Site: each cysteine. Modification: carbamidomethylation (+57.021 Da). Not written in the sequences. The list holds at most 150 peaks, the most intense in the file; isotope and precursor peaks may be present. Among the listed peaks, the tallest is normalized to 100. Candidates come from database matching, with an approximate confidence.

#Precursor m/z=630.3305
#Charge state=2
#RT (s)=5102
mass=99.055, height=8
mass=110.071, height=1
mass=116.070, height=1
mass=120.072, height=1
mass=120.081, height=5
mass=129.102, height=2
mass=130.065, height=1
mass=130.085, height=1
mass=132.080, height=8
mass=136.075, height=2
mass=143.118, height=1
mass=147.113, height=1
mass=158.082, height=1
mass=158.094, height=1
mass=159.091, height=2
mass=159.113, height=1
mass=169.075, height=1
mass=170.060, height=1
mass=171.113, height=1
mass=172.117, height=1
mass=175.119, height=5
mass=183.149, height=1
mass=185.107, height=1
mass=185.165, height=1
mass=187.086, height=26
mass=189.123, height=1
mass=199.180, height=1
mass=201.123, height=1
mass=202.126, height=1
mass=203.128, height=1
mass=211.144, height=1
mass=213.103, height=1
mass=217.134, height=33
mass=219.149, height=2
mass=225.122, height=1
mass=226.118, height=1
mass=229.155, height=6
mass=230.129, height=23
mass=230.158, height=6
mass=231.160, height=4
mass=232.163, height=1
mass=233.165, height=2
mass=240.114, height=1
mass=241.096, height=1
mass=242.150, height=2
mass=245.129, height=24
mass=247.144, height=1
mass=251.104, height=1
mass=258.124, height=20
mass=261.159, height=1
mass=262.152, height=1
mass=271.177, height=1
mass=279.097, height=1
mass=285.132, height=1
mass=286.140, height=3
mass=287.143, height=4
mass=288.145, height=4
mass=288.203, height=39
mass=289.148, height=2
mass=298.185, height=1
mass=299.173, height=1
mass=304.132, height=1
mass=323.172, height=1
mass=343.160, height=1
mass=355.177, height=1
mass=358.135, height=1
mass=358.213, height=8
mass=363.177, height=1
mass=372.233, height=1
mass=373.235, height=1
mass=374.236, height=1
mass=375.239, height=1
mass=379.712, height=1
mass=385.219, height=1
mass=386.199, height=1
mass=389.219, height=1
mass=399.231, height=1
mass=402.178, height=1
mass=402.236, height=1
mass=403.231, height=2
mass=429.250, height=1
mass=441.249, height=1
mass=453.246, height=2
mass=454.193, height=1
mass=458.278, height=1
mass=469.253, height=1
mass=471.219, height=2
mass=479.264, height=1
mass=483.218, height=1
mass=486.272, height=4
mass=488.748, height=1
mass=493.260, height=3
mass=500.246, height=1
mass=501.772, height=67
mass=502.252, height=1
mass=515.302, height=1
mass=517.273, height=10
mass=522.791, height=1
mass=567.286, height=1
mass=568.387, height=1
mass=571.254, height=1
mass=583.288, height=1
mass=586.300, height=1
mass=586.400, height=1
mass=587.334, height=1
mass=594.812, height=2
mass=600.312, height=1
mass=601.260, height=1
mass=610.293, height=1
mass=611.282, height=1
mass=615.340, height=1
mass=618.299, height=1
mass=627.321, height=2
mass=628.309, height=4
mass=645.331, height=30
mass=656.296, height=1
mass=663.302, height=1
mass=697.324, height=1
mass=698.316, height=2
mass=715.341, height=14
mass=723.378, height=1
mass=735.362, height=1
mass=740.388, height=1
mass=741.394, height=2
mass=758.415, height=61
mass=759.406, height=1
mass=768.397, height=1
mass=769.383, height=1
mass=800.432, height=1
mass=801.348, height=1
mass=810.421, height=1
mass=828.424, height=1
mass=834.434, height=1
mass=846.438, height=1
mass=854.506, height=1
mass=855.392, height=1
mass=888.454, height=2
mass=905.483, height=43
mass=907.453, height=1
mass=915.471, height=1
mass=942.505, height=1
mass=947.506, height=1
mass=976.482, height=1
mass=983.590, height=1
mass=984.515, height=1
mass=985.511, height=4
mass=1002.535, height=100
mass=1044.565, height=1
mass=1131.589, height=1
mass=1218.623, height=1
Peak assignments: 175.119 = y1 +R, 288.203 = y2 +L, 403.231 = y3 +D, 517.273 = y4 +N, 645.331 = y5 +Q, 323.172 = y5^2, 758.415 = y6 +L, 379.712 = y6^2, 905.483 = y7 +F, 453.246 = y7^2, 1002.535 = y8 +P, 501.772 = y8^2, 594.812 = y9^2 +W, 258.124 = b2 +AW, 355.177 = b3 +P, 158.094 = y1-17, 271.177 = y2-17, 385.219 = y3-18, 500.246 = y4-17, 627.321 = y5-18, 628.309 = y5-17, 741.394 = y6-17, 888.454 = y7-17, 985.511 = y8-17, 493.260 = y8-17^2, 586.300 = y9-17^2, 240.114 = b2-18, 230.129 = a2, 217.134 = int. PF-28, 233.165 = int. FL-28, 242.150 = int. LQ, 245.129 = int. PF, 261.159 = int. FL, 343.160 = int. NDL, 358.135 = int. QND, 358.213 = int. PFL, 389.219 = int. FLQ, 471.219 = int. LQND, 486.272 = int. PFLQ, 600.312 = int. PFLQN, 715.341 = int. PFLQND, 120.081 = imm. F, 159.091 = imm. W
Interpretation: AWPFLQNDLR (99%)
Modifications: none
Molecular formula: C59H86N16O15
Theoretical neutral mass: 1258.6459 Da
Matched intensity: 80%
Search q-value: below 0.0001
Source protein: 16 kDa subunit of oxygen evolving system of photosystem II (psbQ, Q7Y1T5)
Organism: Pisum sativum
Observed mass: 1258.646 Da
Residues whose order the peaks leave open: none

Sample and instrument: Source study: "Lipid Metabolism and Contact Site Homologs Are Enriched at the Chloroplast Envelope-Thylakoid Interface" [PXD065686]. The sample analysed here came from Lathyrus oleraceus. Experimental condition: material: chloroplast membrane fraction; extract: sucrose gradient membrane fraction, in-gel tryptic digest. The sample was digested using trypsin. Measured on Orbitrap Eclipse.